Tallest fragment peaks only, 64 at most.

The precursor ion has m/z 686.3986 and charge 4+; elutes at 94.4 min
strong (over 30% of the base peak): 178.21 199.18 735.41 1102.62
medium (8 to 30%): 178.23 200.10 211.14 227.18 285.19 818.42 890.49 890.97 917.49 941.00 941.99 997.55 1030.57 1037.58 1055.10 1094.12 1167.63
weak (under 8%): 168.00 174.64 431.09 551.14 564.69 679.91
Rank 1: LLGAALPLLTK(gg)EQLHLVMQGDVIR
How sure: probable, 90%
Alternatives: nothing close
Mods: a diglycine remnant of ubiquitin on K11
Formula: C123H212N34O34S
Calculated mass: 2741.5626 Da
Error: +1.0 ppm
Explained intensity: 68%
Bond coverage: 9 of 23
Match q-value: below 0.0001
Protein match: Myb-binding protein 1A (MYBBP1A, Q9BQG0)
Protein positions: 308-331
Species: Homo sapiens
Neutral mass: 2741.565 Da
Order not fixed by the main ion series: G3-L6, P7-L8, K11-L14, M18-R24
Fragment matches:
mz,ion
818.42,y7+
917.49,y8+ +V
1030.57,y9+ +L
1167.63,y10+ +H
890.49,y14++
941.00,y15++ +T
997.55,y16++ +L
1102.62,y18++ +PL
735.41,y18+++
227.18,b2+ +LL
199.18,a2+
200.10,int. GAA
211.14,int. LP

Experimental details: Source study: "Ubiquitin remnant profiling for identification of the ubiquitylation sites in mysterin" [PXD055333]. Source species: Homo sapiens. The sample: strain: HEK293T; material: cells; genotype: mysterin RING finger and RZ finger mutant (H4014N/H4509A) overexpression; extract: K-ε-GG ubiquitin remnant peptide enrichment. The enzyme used for digestion was trypsin. The spectra come from Orbitrap Fusion Lumos, and fragmentation was by HCD.